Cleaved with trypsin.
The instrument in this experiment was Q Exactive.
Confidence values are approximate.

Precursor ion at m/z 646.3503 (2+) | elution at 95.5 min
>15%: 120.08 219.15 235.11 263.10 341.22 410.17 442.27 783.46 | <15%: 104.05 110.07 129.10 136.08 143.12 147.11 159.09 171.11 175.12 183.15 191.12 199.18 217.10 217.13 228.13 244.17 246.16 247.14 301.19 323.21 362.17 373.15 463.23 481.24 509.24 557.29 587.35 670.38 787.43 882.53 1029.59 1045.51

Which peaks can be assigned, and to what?
120.08: immonium F; 129.10: y1-H2O; 147.11: y1; 219.15: int FV-CO; 235.11: a2; 244.17: y2; 247.14: int FV; 263.10: b2; 323.21: y3-H2O; 341.22: y3; 362.17: int DFV; 410.17: b3; 442.27: y4; 481.24: a4; 509.24: b4; 557.29: y5; 670.38: y6; 783.46: y7; 882.53: y8; 1029.59: y9

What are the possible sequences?
FDFVIIDTPPK (confidence 99%)

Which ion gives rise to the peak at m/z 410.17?
That peak, m/z 410.17, is b3: the first 3 residues (FDF), charge 1+.

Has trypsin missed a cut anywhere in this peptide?
None present.

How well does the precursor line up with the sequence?
Against the calculated m/z of 646.3503, the error is 0.0 ppm.